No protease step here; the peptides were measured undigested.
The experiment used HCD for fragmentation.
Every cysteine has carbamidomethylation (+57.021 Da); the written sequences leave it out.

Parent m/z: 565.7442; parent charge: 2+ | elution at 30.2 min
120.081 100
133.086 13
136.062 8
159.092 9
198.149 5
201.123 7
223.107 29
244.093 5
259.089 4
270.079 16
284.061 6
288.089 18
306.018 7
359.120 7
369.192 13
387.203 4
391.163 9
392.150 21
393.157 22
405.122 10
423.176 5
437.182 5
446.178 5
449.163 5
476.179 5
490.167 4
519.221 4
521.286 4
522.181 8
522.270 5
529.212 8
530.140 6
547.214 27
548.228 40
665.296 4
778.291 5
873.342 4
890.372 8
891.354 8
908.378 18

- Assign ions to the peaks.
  {"120.081": "Imm-F", "159.092": "Imm-W", "201.123": "b2", "223.107": "y2", "244.093": "internal-NE", "359.120": "internal-DNE", "369.192": "b3-H2O", "387.203": "b3", "391.163": "internal-NEF", "437.182": "internal-SWY", "449.163": "y4-NH3", "522.181": "internal-YDNE", "665.296": "b5", "890.372": "b7-H2O", "891.354": "b7-NH3", "908.378": "b7"}

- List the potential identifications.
  ISWYDNEFG
ID confidence: high
Competing matches: none close

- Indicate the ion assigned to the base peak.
  It is Imm-F at m/z 120.081: the immonium ion of phenylalanine.